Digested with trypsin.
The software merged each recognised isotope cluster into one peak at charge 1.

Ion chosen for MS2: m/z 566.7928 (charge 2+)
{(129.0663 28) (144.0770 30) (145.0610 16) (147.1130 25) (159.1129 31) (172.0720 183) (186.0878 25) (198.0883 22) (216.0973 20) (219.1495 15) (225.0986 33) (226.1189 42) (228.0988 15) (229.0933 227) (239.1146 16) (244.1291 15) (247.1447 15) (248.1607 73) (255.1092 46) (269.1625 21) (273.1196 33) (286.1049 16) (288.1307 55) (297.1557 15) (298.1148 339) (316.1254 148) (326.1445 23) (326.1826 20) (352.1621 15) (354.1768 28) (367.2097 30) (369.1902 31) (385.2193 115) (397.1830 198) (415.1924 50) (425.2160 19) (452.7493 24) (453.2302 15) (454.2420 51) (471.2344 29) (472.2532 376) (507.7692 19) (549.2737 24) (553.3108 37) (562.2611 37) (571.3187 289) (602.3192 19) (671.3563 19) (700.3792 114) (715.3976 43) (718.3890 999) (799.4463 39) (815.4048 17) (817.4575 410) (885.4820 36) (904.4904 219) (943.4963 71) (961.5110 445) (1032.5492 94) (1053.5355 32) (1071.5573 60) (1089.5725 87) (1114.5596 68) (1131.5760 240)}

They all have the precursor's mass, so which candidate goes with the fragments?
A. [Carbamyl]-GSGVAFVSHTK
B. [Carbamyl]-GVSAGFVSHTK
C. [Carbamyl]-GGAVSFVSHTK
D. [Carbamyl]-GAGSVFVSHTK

[Carbamyl]-GAGSVFVSHTK, labeled D.

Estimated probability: 90%
Peak identities:
* 718.39 = y6+
* 961.51 = y9+
* 817.46 = y7+
* 472.25 = y4+
* 298.11 = b4-H2O+
* 571.32 = y5+
* 229.09 = b3+
* 904.49 = y8+
* 397.18 = b5-H2O+
* 172.07 = b2+
* 316.13 = b4+
* 385.22 = y3+
* 700.38 = y6-H2O+
* 1032.55 = y10+
* 248.16 = y2+
* 943.50 = y9-H2O+
* 288.13 = a4+
* 454.24 = y4-H2O+
* 415.19 = b5+
* 226.12 = int(GSV-H2O)
* 799.45 = y7-H2O+
* 553.31 = y5-H2O+
* 562.26 = b6+
* 225.10 = int(SH)
* 367.21 = y3-H2O+
* 144.08 = a2+
* 471.23 = int(FVSH)
* 129.07 = int(AG)
* 147.11 = y1+
* 452.75 = y8++
* 326.14 = int(SHT)
* 198.09 = int(AGS-H2O)
* 216.10 = int(AGS)
* 425.22 = int(VSHT)
* 507.77 = y10-H2O++
* 145.06 = int(GS)
* 239.11 = int(HT)
* 219.15 = int(VF-CO)
* 244.13 = int(GSV)
* 247.14 = int(VF)